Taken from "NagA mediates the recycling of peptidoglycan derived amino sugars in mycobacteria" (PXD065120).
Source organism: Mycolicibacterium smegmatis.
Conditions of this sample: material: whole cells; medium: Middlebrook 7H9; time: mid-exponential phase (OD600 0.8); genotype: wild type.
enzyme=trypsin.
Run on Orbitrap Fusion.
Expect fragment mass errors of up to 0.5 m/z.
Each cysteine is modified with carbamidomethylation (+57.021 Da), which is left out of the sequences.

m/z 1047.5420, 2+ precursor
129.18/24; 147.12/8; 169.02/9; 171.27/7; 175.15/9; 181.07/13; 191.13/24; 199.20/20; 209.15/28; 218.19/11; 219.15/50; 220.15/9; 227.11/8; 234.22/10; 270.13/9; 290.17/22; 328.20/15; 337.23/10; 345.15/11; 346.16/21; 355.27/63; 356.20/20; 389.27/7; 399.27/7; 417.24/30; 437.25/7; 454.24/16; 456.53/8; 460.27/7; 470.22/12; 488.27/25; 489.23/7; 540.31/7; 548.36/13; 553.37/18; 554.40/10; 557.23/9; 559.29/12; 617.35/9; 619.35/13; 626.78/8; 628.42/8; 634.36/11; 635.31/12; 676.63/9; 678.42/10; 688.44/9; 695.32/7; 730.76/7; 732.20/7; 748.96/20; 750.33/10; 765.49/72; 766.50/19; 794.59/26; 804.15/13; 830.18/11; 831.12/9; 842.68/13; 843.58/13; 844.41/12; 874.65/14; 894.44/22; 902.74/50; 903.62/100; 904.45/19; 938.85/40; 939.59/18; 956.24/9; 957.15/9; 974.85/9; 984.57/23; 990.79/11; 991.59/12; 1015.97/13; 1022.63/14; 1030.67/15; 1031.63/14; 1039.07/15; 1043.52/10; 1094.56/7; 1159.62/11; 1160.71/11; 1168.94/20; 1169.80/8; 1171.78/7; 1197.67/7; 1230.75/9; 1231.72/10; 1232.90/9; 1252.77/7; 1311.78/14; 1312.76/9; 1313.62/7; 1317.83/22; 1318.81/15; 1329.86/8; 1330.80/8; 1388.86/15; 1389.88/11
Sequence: AFAPTFAASAEKHPDVVHAK
Probability: 99%
Mods: none
Formula: C96H144N26O27
Precursor neutral mass: 2093.069 Da
Residues whose order the peaks leave open: A1-F2, P4-T5, K12-H13, P14-D15
Interpreted peaks:
m/z 129.18: y1-H2O+
m/z 147.12: y1+
m/z 191.13: a2+
m/z 218.19: y2+
m/z 219.15: b2+
m/z 290.17: b3+
m/z 337.23: y3-H2O+
m/z 355.27: y3+
m/z 356.20: y3+ isotope
m/z 437.25: y4-NH3+
m/z 454.24: y4+
m/z 460.27: a5+
m/z 470.22: b5-H2O+
m/z 488.27: b5+
m/z 489.23: b5+ isotope
m/z 553.37: y5+
m/z 617.35: b6-H2O+
m/z 635.31: b6+
m/z 678.42: a7+
m/z 688.44: b7-H2O+
m/z 765.49: y7+
m/z 766.50: y7+ isotope
m/z 804.15: y15++
m/z 902.74: y17++ or y8+
m/z 938.85: y18++
m/z 1030.67: y9+
m/z 1159.62: y10+
m/z 1230.75: y11+
m/z 1311.78: b13-H2O+
m/z 1312.76: b13-H2O+ isotope
m/z 1317.83: y12+
m/z 1318.81: y12+ isotope
m/z 1388.86: y13+
m/z 1389.88: y13+ isotope